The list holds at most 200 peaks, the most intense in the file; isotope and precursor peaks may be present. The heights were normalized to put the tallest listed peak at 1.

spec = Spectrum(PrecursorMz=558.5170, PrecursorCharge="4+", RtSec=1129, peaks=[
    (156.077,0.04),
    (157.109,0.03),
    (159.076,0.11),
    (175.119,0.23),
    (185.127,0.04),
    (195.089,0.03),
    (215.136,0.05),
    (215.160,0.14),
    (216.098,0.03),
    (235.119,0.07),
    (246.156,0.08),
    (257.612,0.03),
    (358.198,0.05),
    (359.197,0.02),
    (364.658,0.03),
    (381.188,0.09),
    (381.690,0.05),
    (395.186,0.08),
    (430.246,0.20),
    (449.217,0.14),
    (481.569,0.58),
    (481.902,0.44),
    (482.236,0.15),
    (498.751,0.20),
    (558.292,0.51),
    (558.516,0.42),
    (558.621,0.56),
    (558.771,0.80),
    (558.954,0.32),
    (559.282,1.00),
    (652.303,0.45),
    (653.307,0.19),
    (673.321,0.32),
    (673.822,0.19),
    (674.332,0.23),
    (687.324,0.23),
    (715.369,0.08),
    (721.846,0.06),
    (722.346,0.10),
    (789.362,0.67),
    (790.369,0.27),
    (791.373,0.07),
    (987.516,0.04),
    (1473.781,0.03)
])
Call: DAPRPDHPPHDGHSPASRER
ID confidence: high, 90%
Runners-up: none
Modifications: none | Calculated mass: 2230.0376 Da | Precursor error: +0.6 ppm | Share of listed intensity explained: 60% | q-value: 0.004 | Organism: Mus musculus | Measured neutral mass: 2230.039 Da
Ion assignments:
  558.771 precursor⁴⁺ 13C
  789.362 b(7)
  481.569 y(13)³⁺
  652.303 b(6)
  481.902 y(13)³⁺ 13C
  558.516 precursor⁴⁺
  673.321 y(12)²⁺
  790.369 b(7) 13C
  175.119 y(1)
  498.751 y(9)²⁺
  653.307 b(6) 13C
  673.822 y(12)²⁺ 13C
  482.236 y(13)³⁺ 13C2
  449.217 y(12)³⁺
  159.076 a(2)
  722.346 y(13)²⁺ 13C
  395.186 b(7)²⁺
  235.119 int. HP
  791.373 b(7) 13C2
  721.846 y(13)²⁺
  358.198 y(6)²⁺
  195.089 int. GH
  157.109 y(1)-H2O

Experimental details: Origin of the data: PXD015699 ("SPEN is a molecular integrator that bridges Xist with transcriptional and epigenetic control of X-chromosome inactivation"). Derived from Mus musculus. Experimental condition: material: nuclear extract; extract: GFP-trap immunoprecipitate. Digestion: trypsin. Acquisition details: instrument Q Exactive HF-X, fragmentation HCD.